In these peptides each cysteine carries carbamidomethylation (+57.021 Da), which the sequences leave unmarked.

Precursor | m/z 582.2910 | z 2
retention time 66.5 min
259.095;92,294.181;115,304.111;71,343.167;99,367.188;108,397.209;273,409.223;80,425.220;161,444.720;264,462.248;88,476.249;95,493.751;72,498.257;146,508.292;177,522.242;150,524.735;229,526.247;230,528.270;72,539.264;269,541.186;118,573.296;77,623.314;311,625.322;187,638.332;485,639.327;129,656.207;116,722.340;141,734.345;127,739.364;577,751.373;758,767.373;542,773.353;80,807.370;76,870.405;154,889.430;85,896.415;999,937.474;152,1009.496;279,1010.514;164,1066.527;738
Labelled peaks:
- y(2), 294.181
- y(3), 425.220
- y(4), 539.264
- y(5), 638.332
- y(6), 767.373
- y(7), 896.415
- y(8), 1009.496
- y(9), 1066.527
- b(4), 397.209
- b(5), 526.247
- b(6), 625.322
- b(7), 739.364
- b(8), 870.405
- y(4)-17, 522.242
- b(7)-17, 722.340
- a(5), 498.257
- parent-18(2+), 573.296
Call: PGIEEVNMFK (0.99)
Molecular formula: C52H82N12O16S; Calculated monoisotopic mass: 1162.5692 Da; Mass error: -1.5 ppm; Share of listed intensity explained: 61%; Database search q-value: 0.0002; Source protein: Transcription factor BTF3 (XAT740_LOCUS14558, A0A814IPQ6); Observed mass: 1162.567 Da; Cleavage: one end was not made by the enzyme

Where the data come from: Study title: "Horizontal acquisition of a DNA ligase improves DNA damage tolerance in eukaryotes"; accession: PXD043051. The sample under study is from Adineta vaga. Proteins were cut into peptides with trypsin. The peptides were measured on timsTOF Pro.